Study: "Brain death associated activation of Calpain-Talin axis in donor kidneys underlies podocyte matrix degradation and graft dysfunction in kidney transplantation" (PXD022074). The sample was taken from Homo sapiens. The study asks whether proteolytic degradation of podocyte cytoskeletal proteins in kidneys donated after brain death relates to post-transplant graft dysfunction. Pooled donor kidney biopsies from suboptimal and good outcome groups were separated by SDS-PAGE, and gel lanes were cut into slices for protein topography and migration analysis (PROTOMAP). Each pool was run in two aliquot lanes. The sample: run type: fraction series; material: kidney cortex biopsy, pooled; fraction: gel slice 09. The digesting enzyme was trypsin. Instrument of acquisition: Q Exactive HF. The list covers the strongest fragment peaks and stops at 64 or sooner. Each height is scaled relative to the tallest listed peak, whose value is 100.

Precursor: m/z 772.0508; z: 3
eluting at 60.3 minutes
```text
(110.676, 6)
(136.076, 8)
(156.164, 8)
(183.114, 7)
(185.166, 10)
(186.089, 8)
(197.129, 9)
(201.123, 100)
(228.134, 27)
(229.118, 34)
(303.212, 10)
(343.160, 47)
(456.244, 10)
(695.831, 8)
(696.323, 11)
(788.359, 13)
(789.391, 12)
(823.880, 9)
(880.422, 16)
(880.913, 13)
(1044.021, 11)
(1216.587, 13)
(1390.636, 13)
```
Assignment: DLGGIVLANAC(+71.04)GPC(+57.02)IGQWDRK
Estimated probability: 75%
Alternatives: something unlisted 25%
Precursor neutral mass: 2313.131 Da
Matched peaks: internal AN 186.089, a(2) 201.123, internal LGG 228.134, b(2) 229.118, y(2) 303.212, b(4) 343.160, b(5) 456.244, y(13)++ 788.359, y(6) 789.391, y(14)++ 823.880, y(15)++ 880.422, y(10) 1216.587, y(11) 1390.636